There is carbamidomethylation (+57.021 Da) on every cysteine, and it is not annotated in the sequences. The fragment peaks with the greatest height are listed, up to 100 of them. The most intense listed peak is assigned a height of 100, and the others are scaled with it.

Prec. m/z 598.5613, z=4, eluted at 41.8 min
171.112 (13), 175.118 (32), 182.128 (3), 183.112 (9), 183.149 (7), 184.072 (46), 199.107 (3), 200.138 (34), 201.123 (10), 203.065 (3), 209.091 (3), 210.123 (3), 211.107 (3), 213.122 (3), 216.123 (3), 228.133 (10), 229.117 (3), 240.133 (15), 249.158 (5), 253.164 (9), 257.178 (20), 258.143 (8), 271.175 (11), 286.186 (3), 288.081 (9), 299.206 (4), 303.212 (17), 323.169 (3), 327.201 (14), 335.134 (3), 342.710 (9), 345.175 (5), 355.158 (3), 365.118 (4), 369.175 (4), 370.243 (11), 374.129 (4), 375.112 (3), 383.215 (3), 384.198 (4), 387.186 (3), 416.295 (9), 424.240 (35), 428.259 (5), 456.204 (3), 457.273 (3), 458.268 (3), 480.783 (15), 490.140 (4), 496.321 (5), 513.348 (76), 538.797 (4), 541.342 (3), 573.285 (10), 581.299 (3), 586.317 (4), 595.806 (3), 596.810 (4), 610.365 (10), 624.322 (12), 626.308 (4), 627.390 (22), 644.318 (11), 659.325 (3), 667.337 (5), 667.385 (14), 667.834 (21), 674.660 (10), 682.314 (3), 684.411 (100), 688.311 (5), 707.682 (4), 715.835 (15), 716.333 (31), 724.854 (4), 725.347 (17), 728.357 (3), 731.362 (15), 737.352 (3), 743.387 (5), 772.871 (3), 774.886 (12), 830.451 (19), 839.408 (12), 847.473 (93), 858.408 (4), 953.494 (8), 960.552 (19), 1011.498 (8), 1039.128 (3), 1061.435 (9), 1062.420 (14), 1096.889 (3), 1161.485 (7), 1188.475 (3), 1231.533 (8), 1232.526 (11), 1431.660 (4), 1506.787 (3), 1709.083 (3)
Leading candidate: AKAVSEKEVDSGN[+0.9840]DIYGNPIKR, probability 99%
Modified residues: deamidation on N13
Intensity explained: 73%
Bonds covered: 19 of 21
Measured neutral mass: 2390.216 Da
Residues whose order the peaks leave open: A1-K2, N13-D14
Annotated peaks:
internal AV	171.112
y1	175.118
b2-H2O	182.128
b2-NH3	183.112
b2	200.138
internal EV-CO	201.123
internal DS	203.065
internal EV-H2O	211.107
internal EV	229.117
internal EK-H2O	240.133
b3-H2O	253.164
y4²⁺	257.178
internal EK	258.143
b3	271.175
y2-NH3	286.186
internal GN[+0.9840]D	288.081
internal KAV	299.206
y2	303.212
internal YGN	335.134
y6²⁺	342.710
internal SEK	345.175
internal EKE-H2O	369.175
b4	370.243
internal DSGN[+0.9840]	375.112
internal EKE	387.186
y3	416.295
y7²⁺	424.240
b5	457.273
y8²⁺	480.783
y4-NH3	496.321
y4	513.348
b6	586.317
y10²⁺	595.806
y5-NH3	610.365
y11²⁺	624.322
y5	627.390
y12-NH3²⁺	659.325
y6-NH3	667.385
y12²⁺	667.834
y18³⁺	674.660
y6	684.411
y19³⁺	707.682
b14²⁺	716.333
y13²⁺	725.347
y20³⁺	731.362
b15²⁺	772.871
y14²⁺	774.886
y7-NH3	830.451
y15²⁺	839.408
y7	847.473
y8	960.552
b14	1431.660

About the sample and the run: The sample is from Homo sapiens. Experimental condition: strain: MDA-MB-231; material: conditioned medium (secretome); method: SILAC, Q Exactive. Proteolysis was carried out with trypsin. How were the ions fragmented? By HCD.